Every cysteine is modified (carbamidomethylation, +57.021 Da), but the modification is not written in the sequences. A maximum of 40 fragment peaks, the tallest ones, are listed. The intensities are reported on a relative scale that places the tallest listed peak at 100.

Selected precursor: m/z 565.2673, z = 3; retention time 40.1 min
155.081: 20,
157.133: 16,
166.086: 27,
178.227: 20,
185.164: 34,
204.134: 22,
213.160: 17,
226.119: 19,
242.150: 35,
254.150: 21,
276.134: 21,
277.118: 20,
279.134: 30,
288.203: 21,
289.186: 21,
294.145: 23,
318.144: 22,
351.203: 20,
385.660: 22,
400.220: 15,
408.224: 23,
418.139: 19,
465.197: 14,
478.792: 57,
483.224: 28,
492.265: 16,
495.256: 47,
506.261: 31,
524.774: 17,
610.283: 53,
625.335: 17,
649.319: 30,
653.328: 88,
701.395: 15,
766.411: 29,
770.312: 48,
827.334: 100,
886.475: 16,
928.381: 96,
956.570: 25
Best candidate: DKYVFITGCDSGFGK
Chance of being right: 0.99
Mods: only the fixed ones
Molecular formula: C76H112N18O24S
Calculated mass: 1692.7818 Da
Protein match: Retinol dehydrogenase 16 (RDH16, O75452)
Organism: Homo sapiens
Order taken from the database: D1-V4, G14-K15
Labelled peaks: 204.134 -> y2, 226.119 -> b2-18, 351.203 -> y3, 385.660 -> y7^2, 408.224 -> y4, 495.256 -> y5, 506.261 -> b4, 610.283 -> y6, 625.335 -> a5, 653.328 -> b5, 766.411 -> b6, 770.312 -> y7, 827.334 -> y8, 928.381 -> y9

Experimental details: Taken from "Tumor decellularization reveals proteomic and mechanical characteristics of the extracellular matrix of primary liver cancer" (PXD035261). Sample species: Homo sapiens. Proteins were proteolysed with trypsin. Spectra were acquired by HCD fragmentation; the instrument was Orbitrap Fusion Lumos.